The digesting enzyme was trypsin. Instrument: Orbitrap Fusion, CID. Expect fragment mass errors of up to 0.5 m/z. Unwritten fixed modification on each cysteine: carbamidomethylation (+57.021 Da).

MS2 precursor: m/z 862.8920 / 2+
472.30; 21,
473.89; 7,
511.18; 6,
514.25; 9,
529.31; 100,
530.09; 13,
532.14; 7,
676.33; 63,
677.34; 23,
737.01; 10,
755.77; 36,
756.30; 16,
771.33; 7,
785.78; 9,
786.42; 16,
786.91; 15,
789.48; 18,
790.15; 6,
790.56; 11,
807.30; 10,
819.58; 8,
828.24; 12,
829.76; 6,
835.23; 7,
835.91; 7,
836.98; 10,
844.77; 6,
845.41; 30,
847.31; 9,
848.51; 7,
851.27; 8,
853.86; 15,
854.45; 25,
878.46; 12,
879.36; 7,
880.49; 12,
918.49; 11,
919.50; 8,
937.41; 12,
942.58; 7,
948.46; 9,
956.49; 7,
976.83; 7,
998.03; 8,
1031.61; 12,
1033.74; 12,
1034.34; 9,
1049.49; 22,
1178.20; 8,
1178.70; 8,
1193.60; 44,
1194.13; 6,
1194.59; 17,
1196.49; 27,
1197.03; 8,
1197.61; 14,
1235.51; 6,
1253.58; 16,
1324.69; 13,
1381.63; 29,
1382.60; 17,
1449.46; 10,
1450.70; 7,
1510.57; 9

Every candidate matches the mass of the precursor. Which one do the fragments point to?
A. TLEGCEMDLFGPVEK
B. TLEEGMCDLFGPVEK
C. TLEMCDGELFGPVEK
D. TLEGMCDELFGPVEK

Candidate D.

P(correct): 0.99
Peak identities:
ion	m/z
y4	472.30
y5-H2O	511.18
b5-H2O	514.25
y5	529.31
b5	532.14
y6	676.33
y6 M+1	677.34
y13++	755.77
y7-H2O	771.33
y7	789.48
b7	807.30
prec-H2O++	853.86
y8	918.49
y8 M+1	919.50
b9	1049.49
y10	1193.60
b10	1196.49
b11-H2O	1235.51
b11	1253.58
y11	1324.69
y12	1381.63
y12 M+1	1382.60
y13	1510.57